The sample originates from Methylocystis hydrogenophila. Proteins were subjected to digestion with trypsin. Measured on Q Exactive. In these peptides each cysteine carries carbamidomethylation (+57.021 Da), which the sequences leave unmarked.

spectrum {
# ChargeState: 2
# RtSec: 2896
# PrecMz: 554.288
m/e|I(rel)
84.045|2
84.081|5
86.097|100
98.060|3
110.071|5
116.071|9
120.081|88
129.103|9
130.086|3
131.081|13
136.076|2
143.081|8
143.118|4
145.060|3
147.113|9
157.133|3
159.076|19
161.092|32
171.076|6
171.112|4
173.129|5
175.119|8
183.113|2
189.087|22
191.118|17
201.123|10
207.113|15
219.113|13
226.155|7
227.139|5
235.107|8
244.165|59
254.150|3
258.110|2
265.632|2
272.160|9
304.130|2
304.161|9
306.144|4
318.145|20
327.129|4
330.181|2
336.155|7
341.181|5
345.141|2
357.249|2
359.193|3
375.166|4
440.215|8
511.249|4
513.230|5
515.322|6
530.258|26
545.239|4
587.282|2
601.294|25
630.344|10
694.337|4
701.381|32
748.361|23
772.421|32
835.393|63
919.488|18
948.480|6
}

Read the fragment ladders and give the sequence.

The precursor at m/z 554.288, charge 2+, has a neutral mass of 1106.561 Da.

With water plus a proton (19.018) as the starting point, the y ladder from the C-terminus reads:
y1 147.113: +128.095 = K
y2 244.165: +97.052 = P
y3 357.249: +113.084 = L/I
y5 515.322: +158.073 = perhaps A + S, or G + T (order unknown)
y6 630.344: +115.022 = D
y7 701.381: +71.037 = A
y8 772.421: +71.040 = A
y9 919.488: +147.067 = F
Going from the last y ion to the whole peptide (MH+): 188.08 = perhaps G + M, or S + T (order unknown)

Starting from a proton (1.007), the b series reads from the N-terminus:
b2 189.087: +188.080 = perhaps G + M, or S + T (order unknown)
b3 336.155: +147.068 = F

Putting the steps together: [gap 188.080]FAAD[gap 158.073]LPK. This is not a full sequence. Mass does not tell L from I, so L stands for either.

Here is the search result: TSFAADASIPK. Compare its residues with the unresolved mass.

The gap of 188.080 is TS, calculated 188.080.
The gap of 158.073 is AS, calculated 158.069.
Its calculated mass is 1106.561 Da, and the precursor gives 1106.561.

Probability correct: 0.99
Fragment matches:
immonium L/I 86.097
immonium F 120.081
y2 244.165
y8 772.421
a2 161.092
y7 701.381
b2 189.087
b3-H2O 318.145
int(AS) 159.076
y9 919.488
int(FA-CO) 191.118
int(SF-CO) 207.113
int(AS-CO) 131.081
int(FA) 219.113
int(SI) 201.123
y6 630.344
y1-H2O 129.103
y1 147.113
int(ASI) 272.160
int(SF) 235.107
int(AA) 143.081
b3 336.155
y2-H2O 226.155
y5 515.322
b2-H2O 171.076
int(SI-CO) 173.129
immonium K-NH3 84.081
y2-NH3 227.139
int(SFA) 306.144
y1-NH3 130.086
int(ASI-H2O) 254.150
int(SI-H2O) 183.113
int(ADAS) 345.141
int(AAD) 258.110
y3 357.249